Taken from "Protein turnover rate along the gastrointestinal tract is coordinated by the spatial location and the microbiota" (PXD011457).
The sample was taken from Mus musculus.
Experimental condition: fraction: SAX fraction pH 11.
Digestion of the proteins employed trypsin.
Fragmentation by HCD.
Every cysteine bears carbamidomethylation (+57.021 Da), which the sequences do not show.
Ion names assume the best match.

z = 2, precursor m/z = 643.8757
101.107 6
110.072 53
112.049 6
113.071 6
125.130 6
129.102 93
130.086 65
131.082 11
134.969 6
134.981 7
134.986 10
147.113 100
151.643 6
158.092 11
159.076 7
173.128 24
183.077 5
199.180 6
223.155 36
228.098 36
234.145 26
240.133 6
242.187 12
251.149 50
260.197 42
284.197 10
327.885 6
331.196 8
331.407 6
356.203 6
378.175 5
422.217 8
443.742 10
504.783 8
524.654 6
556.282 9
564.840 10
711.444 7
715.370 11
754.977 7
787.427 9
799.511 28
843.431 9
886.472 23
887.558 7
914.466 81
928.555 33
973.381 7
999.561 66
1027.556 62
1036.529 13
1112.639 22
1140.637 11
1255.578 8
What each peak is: y1 +K at 147.113, y2 +L at 260.197, y7 at 799.511, y8 +E at 928.555, y10++ +SI at 564.840, b2 +AS at 159.076, b7 at 715.370, b8 +Q at 843.431, b8++ at 422.217, b9 +A at 914.466, b10 +I at 1027.556, b11 +L at 1140.637, y1-H2O at 129.102, y1-NH3 at 130.086, y2-H2O at 242.187, y6-NH3 at 711.444, b3-H2O at 228.098, a2 at 131.082, a9 at 886.472, a10 at 999.561, a11 at 1112.639, ARQ internal at 356.203, K immonium at 101.107
Peptide: ASSIEARQAILK (0.99)
Mass error: +1.1 ppm
Protein match: Endoplasmic reticulum resident protein 29 (Erp29, P57759)
Taxon: Mus musculus
Stretches of unproven order: A1-S2, S3-I4, A6-R7